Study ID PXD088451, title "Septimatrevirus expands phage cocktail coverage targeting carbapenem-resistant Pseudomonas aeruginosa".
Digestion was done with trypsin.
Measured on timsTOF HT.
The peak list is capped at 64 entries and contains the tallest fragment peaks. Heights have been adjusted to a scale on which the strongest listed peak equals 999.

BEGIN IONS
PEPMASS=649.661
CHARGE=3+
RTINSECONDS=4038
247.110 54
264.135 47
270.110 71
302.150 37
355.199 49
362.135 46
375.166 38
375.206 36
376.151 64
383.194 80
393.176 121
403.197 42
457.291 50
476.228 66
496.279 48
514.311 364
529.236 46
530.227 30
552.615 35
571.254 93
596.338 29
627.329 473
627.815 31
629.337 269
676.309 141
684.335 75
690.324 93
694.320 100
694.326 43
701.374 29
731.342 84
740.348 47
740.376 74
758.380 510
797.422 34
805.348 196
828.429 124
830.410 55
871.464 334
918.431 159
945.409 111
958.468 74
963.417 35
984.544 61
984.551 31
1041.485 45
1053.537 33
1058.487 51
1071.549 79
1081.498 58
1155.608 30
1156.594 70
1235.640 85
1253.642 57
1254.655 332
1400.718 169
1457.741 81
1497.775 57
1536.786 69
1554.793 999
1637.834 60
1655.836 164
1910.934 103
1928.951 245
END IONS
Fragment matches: 457.29 y_3 | 514.31 y_4 | 629.34 y_5 | 758.38 y_6 | 871.46 y_7 | 984.54 y_8 | 1156.59 y_10 | 1253.64 y_11 | 627.33 y_11²⁺ | 1400.72 y_12 | 1457.74 y_13 | 1554.79 y_14 | 1655.84 y_15 | 828.43 y_15²⁺ | 552.62 y_15³⁺ | 393.18 b_3 | 694.32 b_6 | 963.42 b_9 | 740.38 y_6-H2O | 1235.64 y_11-H2O | 1536.79 y_14-H2O | 1637.83 y_15-H2O | 375.17 b_3-H2O | 376.15 b_3-NH3 | 529.24 b_5-H2O | 530.23 b_5-NH3 | 676.31 b_6-H2O | 945.41 b_9-H2O | 1058.49 b_10-H2O | 264.14 a_2 | 270.11 int(PGD) | 302.15 int(PGF) | 383.19 int(PGDL) | 403.20 int(TPGF) | 496.28 int(PGDLI) | 571.25 int(PGFPGD)
Hits:
1) QYTPGFPGDLIEDGPK(+57.02)R, likely, 70%